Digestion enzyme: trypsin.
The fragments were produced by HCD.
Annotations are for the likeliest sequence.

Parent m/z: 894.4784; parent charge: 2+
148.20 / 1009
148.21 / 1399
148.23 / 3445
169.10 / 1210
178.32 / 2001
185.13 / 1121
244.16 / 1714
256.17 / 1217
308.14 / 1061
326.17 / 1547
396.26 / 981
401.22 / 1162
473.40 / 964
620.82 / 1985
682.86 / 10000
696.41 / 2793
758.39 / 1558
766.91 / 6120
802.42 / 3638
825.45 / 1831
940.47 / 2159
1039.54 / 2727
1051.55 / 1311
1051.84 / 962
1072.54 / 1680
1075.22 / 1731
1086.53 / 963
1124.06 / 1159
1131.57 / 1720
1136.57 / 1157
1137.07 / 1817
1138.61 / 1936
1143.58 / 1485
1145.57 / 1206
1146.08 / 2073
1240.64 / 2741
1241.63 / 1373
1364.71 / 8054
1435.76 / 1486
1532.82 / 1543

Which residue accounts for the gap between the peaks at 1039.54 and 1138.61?
Peak-to-peak difference 99.07; matches valine (V), residue mass 99.07.

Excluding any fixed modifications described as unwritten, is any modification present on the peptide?
No modifications to list.

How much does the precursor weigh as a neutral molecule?
1786.942 Da, obtained as 2 × (m/z − 1.00728).

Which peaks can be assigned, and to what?
682.86 y12(2+)
1364.71 y12
766.91 y14(2+)
802.42 y15(2+)
696.41 y6
1039.54 y9
940.47 y8
1138.61 y10
825.45 y7
244.16 y2
758.39 y14-NH3(2+)
326.17 PEV internal
1532.82 y14
1435.76 y13
256.17 b3
169.10 AP internal
185.13 b2

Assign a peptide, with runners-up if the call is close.
#1 IAAPAPEVVDEPQVQPK, probability 99%

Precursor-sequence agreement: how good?
Calculated m/z 894.4805 implies an error of -2.4 ppm.